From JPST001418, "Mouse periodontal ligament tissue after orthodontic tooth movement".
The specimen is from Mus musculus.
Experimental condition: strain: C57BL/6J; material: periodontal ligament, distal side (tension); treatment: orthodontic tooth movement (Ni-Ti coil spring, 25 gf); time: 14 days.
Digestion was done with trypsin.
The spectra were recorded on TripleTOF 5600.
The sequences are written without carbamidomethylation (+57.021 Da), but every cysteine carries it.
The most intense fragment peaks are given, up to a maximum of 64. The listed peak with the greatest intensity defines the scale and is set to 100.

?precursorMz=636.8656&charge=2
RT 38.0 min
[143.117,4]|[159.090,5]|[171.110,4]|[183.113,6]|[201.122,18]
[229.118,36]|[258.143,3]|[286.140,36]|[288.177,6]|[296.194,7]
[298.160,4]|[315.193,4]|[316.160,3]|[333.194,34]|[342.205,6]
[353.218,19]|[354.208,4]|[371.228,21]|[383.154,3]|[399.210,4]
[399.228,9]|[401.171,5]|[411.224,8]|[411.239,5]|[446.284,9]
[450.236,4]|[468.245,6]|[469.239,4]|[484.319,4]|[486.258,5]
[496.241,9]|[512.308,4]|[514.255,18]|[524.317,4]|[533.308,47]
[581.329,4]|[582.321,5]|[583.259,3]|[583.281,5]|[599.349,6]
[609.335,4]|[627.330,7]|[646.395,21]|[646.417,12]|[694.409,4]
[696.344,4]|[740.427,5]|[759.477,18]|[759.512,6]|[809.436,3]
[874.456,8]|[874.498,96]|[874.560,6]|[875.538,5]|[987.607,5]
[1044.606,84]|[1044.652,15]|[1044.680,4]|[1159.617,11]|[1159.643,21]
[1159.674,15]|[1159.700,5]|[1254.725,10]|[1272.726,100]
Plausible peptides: {"LDGLDLISIWK": "very high"}
Modifications: none
Chemical formula: C60H97N13O17
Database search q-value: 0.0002
Order not shown by the fragments: W10-K11
Explained peaks: 333.194: y2; 446.284: y3; 533.308: y4; 646.395: y5; 759.477: y6; 874.498: y7; 987.607: y8; 1044.606: y9; 1159.643: y10; 229.118: b2; 286.140: b3; 399.228: b4; 514.255: b5; 627.330: b6; 740.427: b7; 316.160: y2-NH3; 496.241: b5-H2O; 609.335: b6-H2O; 809.436: b8-H2O; 201.122: a2; 258.143: a3; 371.228: a4; 486.258: a5; 1272.726: parent; 342.205: internal LDL; 401.171: internal DGLD; 159.090: imm W